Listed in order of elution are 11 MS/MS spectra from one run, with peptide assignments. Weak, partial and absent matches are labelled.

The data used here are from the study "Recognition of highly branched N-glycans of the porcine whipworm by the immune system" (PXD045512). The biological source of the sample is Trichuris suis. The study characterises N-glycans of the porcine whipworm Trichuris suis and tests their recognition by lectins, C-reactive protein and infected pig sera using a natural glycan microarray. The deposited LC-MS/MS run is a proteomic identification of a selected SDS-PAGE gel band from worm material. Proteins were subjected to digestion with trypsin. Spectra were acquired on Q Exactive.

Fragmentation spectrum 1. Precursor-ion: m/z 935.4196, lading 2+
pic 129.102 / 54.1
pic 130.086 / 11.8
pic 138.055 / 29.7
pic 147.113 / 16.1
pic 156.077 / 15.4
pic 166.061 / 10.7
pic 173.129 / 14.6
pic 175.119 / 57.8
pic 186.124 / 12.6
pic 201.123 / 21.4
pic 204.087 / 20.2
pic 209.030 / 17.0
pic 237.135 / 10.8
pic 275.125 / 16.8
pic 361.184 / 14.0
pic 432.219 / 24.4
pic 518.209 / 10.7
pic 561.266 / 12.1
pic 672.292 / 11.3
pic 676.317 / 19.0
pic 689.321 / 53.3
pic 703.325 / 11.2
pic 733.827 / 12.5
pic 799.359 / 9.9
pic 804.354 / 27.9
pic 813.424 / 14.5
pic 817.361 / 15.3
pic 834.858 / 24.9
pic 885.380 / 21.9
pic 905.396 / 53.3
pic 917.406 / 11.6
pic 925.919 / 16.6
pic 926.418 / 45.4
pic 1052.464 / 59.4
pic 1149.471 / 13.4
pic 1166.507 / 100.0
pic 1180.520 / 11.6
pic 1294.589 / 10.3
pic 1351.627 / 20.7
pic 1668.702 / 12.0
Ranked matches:
#1 VTSDDGKNFTDQEAADR isolated at M+1 | 99%
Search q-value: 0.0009
Annotation:
175.119	y_1+
361.184	y_3+
432.219	y_4+
561.266	y_5+
689.321	y_6+
804.354	y_7+
905.396	y_8+
1052.464	y_9+
1166.507	y_10+
1294.589	y_11+
1351.627	y_12+
676.317	y_12++
733.827	y_13++
1668.702	y_15+
834.858	y_15++
885.380	y_16++
201.123	b_2+
518.209	b_5+
703.325	b_7+
817.361	b_8+
1180.520	b_11+
672.292	y_6-NH3+
1149.471	y_10-NH3+
799.359	b_8-H2O+
173.129	a_2+
925.919	prec-H2O++
186.124	GK internal
926.418	prec-H2O++ isotope

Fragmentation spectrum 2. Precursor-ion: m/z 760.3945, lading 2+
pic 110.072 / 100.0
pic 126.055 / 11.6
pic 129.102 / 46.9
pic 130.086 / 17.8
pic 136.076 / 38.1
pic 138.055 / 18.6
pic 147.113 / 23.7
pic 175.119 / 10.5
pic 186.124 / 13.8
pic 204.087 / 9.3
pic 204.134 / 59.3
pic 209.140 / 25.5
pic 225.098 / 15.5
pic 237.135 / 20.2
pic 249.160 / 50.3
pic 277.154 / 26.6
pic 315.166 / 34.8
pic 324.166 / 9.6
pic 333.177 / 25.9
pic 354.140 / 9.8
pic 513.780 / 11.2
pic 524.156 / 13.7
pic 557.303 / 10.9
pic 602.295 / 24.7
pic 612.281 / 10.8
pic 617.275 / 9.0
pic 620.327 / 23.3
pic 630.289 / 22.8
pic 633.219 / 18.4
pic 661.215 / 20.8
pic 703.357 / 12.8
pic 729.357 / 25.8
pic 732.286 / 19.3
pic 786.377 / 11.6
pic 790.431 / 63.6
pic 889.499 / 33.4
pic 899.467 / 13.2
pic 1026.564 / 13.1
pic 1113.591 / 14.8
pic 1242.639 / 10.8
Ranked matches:
#1 IYESHVGISSIEGK isolated at M+1 | 99%
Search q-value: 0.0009
Annotation:
147.113	y_1+
204.134	y_2+
333.177	y_3+
620.327	y_6+
790.431	y_8+
889.499	y_9+
1026.564	y_10+
513.780	y_10++
1113.591	y_11+
557.303	y_11++
1242.639	y_12+
703.357	y_13++
277.154	b_2+
630.289	b_5+
729.357	b_6+
786.377	b_7+
899.467	b_8+
129.102	y_1-H2O+
130.086	y_1-NH3+
186.124	y_2-H2O+
315.166	y_3-H2O+
612.281	b_5-H2O+
249.160	a_2+
602.295	a_5+
209.140	HV-CO internal
225.098	SH internal
237.135	HV internal
324.166	SHV internal
354.140	ESH internal
110.072	H immonium
136.076	Y immonium

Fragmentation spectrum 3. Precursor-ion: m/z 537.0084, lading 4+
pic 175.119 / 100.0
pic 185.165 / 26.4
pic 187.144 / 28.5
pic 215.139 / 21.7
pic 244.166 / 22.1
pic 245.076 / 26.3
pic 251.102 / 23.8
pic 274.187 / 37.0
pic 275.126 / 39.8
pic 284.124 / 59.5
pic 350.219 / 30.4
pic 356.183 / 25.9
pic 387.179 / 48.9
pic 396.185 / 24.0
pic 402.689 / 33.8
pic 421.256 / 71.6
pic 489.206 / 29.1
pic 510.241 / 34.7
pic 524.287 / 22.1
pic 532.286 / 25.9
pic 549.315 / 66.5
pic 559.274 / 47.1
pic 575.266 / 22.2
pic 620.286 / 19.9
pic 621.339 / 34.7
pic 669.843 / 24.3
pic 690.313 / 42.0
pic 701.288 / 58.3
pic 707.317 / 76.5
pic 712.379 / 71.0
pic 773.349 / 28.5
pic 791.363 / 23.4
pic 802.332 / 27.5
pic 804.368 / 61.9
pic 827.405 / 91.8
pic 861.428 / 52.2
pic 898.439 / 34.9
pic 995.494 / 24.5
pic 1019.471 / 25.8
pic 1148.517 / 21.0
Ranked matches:
#1 HHVGQMTLDEPADYQFVR isolated at M+2 | 99%
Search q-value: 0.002
Annotation:
175.119	y_1+
274.187	y_2+
421.256	y_3+
549.315	y_4+
712.379	y_5+
827.405	y_6+
898.439	y_7+
995.494	y_8+
620.286	y_10++
275.126	b_2+
559.274	b_5+
690.313	b_6+
791.363	b_7+
396.185	b_7++
1019.471	b_9+
510.241	b_9++
1148.517	b_10+
532.286	y_4-NH3+
356.183	b_3-H2O+
773.349	b_7-H2O+
387.179	b_7-H2O++
707.317	b_13-H2O++
187.144	TL-CO internal
215.139	TL internal
245.076	DE internal
284.124	PAD internal

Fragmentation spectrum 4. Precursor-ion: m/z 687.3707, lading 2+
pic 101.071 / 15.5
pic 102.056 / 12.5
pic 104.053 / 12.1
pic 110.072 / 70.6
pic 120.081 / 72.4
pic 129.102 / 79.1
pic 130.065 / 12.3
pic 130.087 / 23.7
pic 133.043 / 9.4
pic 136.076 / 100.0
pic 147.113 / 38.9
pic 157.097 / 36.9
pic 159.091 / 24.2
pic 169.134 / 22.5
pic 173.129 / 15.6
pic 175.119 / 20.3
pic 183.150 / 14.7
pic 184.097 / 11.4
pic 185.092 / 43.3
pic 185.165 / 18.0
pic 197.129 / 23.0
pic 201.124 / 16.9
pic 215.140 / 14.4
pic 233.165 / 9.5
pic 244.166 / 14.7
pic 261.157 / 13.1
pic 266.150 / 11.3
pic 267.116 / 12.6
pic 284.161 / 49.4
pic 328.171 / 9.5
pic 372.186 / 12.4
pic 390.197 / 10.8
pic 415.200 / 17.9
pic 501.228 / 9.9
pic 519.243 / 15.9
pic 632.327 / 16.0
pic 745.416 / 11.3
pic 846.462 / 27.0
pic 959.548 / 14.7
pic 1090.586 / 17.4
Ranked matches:
#1 SPVMITLIEQ(+0.98)NK | 90%
#2 SPVMITLIEQN(+0.98)K | 5%
The site of the modification is ambiguous.
Precursor error: -0.3 ppm
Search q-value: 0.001
Annotation (best match):
147.113	y_1+
261.157	y_2+
390.197	y_3+
519.243	y_4+
632.327	y_5+
745.416	y_6+
846.462	y_7+
959.548	y_8+
1090.586	y_9+
185.092	b_2+
284.161	b_3+
415.200	b_4+
129.102	y_1-H2O+
130.087	y_1-NH3+
372.186	y_3-H2O+
501.228	y_4-H2O+
266.150	b_3-H2O+
157.097	a_2+
328.171	PVM internal
102.056	E immonium
104.053	M immonium

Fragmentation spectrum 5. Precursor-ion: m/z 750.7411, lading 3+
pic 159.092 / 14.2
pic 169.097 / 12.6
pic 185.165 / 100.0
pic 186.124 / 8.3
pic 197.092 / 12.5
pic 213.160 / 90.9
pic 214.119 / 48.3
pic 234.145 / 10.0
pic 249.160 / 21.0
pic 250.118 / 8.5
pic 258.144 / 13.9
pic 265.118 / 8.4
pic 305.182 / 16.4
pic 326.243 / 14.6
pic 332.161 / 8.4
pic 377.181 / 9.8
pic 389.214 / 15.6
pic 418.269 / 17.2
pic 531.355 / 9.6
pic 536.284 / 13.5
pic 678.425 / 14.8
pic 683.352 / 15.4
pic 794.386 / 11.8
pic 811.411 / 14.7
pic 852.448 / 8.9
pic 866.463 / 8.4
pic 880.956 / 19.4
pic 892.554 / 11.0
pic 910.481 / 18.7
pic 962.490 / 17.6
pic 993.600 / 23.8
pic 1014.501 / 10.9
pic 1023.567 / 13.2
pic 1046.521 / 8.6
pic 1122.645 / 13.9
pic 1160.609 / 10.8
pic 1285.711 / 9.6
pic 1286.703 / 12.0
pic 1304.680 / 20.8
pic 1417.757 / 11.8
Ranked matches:
#1 VIIYGGTGALGSHLVQFFNQK isolated at M+1 | 99%
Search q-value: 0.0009
Organism: Trichuris suis
Annotation:
389.214	y_3+
536.284	y_4+
683.352	y_5+
811.411	y_6+
910.481	y_7+
1023.567	y_8+
1160.609	y_9+
1304.680	y_11+
1417.757	y_12+
852.448	y_16++
880.956	y_17++
962.490	y_18++
213.160	b_2+
326.243	b_3+
258.144	y_2-NH3+
794.386	y_6-NH3+
185.165	a_2+

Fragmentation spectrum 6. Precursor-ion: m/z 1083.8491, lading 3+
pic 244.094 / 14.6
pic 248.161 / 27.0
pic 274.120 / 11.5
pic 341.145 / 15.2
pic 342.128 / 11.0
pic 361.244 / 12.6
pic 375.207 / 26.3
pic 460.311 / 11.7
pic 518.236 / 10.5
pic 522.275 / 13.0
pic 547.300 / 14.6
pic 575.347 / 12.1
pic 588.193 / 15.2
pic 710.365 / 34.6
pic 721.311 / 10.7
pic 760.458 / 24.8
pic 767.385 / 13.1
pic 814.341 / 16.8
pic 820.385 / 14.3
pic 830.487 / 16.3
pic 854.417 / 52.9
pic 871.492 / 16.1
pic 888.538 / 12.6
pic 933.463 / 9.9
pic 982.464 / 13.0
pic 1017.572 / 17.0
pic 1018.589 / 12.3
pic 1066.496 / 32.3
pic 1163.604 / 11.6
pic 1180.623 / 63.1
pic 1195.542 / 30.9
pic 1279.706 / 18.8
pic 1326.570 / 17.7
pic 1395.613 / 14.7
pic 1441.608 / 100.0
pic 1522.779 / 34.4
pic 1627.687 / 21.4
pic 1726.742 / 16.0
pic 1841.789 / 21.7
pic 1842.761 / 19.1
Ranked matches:
#1 RYNLYGSPDEMDWVDQVYEQGKDVLTK isolated at M+1 | 99%
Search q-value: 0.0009
Organism: Trichuris suis
Annotation:
248.161	y_2+
361.244	y_3+
460.311	y_4+
575.347	y_5+
760.458	y_7+
1017.572	y_9+
1180.623	y_10+
1279.706	y_11+
1522.779	y_13+
547.300	b_4+
710.365	b_5+
767.385	b_6+
854.417	b_7+
1066.496	b_9+
1195.542	b_10+
1326.570	b_11+
1441.608	b_12+
721.311	b_12++
1627.687	b_13+
814.341	b_13++
1726.742	b_14+
1841.789	b_15+
871.492	y_8-NH3+
1163.604	y_10-NH3+
933.463	b_8-H2O+
244.094	DQ internal
342.128	PDE internal

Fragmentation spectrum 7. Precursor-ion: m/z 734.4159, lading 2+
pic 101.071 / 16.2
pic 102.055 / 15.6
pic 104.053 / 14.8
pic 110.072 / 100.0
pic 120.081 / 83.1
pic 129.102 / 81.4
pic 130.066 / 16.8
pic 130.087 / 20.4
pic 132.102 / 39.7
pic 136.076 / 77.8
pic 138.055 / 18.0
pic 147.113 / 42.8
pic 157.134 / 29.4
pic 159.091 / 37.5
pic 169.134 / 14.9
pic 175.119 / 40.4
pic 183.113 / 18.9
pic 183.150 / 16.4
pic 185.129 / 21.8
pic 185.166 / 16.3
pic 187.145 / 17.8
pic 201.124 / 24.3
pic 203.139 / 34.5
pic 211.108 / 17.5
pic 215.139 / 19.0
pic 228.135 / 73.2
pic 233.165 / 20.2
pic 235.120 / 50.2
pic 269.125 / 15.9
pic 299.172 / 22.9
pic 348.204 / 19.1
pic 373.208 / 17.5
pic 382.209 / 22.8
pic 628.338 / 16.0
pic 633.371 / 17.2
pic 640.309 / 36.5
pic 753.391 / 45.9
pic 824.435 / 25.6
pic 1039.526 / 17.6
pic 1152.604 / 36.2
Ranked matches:
#1 INATLPHLYELAL | 80%
#2 another sequence or form | 20%
Annotation:
132.102	y_1+
203.139	y_2+
228.135	b_2+
299.172	b_3+
1152.604	b_10+
185.129	y_2-H2O+
211.108	b_2-NH3+
382.209	b_4-H2O+
348.204	LPH internal
640.309	PHLYE internal
753.391	PHLYEL internal
102.055	E immonium
110.072	H immonium
136.076	Y immonium

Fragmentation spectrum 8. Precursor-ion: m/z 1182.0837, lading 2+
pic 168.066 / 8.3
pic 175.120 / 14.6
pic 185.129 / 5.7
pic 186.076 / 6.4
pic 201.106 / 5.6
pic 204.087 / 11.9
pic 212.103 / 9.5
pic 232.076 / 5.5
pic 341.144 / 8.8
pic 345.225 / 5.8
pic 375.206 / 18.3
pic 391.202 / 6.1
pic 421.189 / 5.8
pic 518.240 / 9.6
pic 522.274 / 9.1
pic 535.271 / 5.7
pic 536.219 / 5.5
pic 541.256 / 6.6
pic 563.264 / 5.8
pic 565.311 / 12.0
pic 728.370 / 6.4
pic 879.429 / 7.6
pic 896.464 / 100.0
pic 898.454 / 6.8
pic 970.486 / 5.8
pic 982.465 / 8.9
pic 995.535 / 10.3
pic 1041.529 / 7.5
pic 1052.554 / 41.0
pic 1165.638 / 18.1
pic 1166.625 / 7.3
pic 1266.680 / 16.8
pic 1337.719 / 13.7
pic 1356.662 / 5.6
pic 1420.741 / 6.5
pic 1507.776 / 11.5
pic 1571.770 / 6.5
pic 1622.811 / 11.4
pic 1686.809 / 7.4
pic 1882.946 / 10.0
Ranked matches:
#1 LAAC(+57.02)FLDSM(+15.99)ATLGVPAYGYGLR isolated at M+1 | 99%
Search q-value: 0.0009
Annotation:
175.120	y_1+
345.225	y_3+
565.311	y_5+
728.370	y_6+
896.464	y_8+
995.535	y_9+
1052.554	y_10+
1165.638	y_11+
1266.680	y_12+
1337.719	y_13+
1571.770	y_15+
1686.809	y_16+
185.129	b_2+
563.264	b_5+
879.429	y_8-NH3+
1622.811	y_16-CH4SO+
535.271	a_5+
232.076	AC(+57.02) internal
421.189	C(+57.02)FL internal
536.219	C(+57.02)FLD internal

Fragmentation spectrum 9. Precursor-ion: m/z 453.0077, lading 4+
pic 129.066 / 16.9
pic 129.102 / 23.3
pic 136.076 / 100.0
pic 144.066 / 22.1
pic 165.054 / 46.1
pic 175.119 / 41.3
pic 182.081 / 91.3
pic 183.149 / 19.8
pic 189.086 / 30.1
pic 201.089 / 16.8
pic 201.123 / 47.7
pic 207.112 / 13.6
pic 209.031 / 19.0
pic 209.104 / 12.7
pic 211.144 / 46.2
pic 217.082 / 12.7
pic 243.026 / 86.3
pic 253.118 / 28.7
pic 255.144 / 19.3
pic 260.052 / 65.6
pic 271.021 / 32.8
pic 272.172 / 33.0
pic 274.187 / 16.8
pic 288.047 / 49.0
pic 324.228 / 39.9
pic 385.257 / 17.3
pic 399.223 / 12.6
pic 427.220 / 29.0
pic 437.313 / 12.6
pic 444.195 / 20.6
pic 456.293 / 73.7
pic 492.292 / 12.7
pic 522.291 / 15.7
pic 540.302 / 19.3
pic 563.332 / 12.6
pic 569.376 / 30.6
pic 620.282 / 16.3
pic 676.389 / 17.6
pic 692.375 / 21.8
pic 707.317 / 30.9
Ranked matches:
#1 AHLGLAEYAEALIAIPR isolated at M+1 | 99%
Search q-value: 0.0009
Annotation:
175.119	y_1+
272.172	y_2+
385.257	y_3+
456.293	y_4+
569.376	y_5+
209.104	b_2+
492.292	b_5+
563.332	b_6+
692.375	b_7+
255.144	y_2-NH3+
136.076	Y immonium

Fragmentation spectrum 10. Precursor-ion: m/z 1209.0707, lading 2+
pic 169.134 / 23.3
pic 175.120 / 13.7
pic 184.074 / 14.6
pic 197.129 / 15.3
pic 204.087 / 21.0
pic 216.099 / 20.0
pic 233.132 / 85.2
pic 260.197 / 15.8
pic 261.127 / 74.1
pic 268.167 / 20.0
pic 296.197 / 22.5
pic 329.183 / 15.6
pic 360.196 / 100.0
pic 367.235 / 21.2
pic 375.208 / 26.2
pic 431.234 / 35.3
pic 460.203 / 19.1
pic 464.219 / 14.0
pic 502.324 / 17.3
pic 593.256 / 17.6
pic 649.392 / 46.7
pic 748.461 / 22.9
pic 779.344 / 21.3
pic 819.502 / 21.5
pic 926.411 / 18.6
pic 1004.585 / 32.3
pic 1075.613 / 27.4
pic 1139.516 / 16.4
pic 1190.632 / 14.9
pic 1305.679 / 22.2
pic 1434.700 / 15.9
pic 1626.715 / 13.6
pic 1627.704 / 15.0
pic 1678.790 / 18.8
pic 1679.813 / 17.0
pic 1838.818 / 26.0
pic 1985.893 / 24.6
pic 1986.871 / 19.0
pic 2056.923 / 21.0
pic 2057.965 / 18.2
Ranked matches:
#1 M(+15.99)IVAFC(+57.02)DEEDDAGQAVFELLK isolated at M+1 | 90%
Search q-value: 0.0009
Annotation:
260.197	y_2+
502.324	y_4+
649.392	y_5+
748.461	y_6+
819.502	y_7+
1004.585	y_9+
1075.613	y_10+
1190.632	y_11+
1305.679	y_12+
1434.700	y_13+
1678.790	y_15+
1838.818	y_16+
1985.893	y_17+
2056.923	y_18+
261.127	b_2+
360.196	b_3+
431.234	b_4+
197.129	b_2-CH4SO+
296.197	b_3-CH4SO+
367.235	b_4-CH4SO+
233.132	a_2+

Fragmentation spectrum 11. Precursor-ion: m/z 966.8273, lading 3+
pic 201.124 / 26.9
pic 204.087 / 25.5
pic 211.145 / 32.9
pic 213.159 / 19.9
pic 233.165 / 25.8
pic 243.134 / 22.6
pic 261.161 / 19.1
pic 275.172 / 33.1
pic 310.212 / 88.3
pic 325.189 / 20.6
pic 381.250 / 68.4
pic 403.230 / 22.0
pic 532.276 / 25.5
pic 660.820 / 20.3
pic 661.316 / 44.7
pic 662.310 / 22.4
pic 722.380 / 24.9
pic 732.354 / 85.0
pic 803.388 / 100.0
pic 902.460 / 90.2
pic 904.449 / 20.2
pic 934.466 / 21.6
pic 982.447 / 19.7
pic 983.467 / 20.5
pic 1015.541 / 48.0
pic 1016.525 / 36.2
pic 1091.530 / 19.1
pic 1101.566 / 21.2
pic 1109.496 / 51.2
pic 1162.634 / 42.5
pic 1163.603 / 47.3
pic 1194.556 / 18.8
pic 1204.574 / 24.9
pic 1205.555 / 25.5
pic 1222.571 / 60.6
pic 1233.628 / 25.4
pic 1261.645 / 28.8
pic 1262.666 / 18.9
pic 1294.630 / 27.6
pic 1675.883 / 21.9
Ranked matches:
#1 ISTSM(+15.99)TMNGAVIPVLAMFIVAAEEQGAK isolated at M+3 | 45%
#2 ISTSMTM(+15.99)NGAVIPVLAMFIVAAEEQGAK isolated at M+3 | 45%
The site of the modification is ambiguous.
Annotation (best match):
275.172	y_3+
403.230	y_4+
532.276	y_5+
661.316	y_6+
732.354	y_7+
803.388	y_8+
902.460	y_9+
1015.541	y_10+
201.124	b_2+
1109.496	b_11+
1222.571	b_12+
1204.574	b_12-H2O+
1205.555	b_12-NH3+
211.145	IP internal
213.159	VI internal
233.165	FI-CO internal
261.161	FI internal
310.212	VIP internal
381.250	AVIP internal